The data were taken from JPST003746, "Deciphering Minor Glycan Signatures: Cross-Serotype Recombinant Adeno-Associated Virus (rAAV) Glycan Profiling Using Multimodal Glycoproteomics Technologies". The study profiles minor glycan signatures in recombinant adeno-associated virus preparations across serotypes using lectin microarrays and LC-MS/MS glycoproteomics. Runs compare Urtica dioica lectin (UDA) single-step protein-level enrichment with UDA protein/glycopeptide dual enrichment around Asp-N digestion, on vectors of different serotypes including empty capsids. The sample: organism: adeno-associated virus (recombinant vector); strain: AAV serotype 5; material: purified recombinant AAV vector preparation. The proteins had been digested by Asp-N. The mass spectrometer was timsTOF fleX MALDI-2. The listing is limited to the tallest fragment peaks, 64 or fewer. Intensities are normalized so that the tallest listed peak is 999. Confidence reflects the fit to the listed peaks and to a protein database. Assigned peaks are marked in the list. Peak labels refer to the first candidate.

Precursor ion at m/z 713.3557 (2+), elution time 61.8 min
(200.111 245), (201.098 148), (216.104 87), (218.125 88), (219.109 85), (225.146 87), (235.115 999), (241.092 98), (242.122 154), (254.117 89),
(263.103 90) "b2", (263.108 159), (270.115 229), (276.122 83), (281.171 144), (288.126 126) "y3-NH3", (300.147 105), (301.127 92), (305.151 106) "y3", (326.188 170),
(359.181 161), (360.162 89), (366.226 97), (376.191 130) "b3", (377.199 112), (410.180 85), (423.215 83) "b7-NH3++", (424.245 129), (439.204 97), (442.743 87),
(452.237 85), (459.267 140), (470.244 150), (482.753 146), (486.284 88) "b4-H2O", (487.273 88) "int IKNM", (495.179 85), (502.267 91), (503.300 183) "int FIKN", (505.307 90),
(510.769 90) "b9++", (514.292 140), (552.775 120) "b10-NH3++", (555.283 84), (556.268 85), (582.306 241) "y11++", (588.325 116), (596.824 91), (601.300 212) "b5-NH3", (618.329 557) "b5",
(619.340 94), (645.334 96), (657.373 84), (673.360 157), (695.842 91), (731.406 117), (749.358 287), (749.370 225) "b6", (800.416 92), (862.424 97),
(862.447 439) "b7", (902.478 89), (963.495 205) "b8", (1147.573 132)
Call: DFIKNMITGTSQA - 99%
Modifications: none
Molecular formula: C61H100N16O21S
Monoisotopic mass: 1424.6970 Da
Error: -0.1 ppm
Share of listed intensity explained: 31%
Precursor neutral mass: 1424.697 Da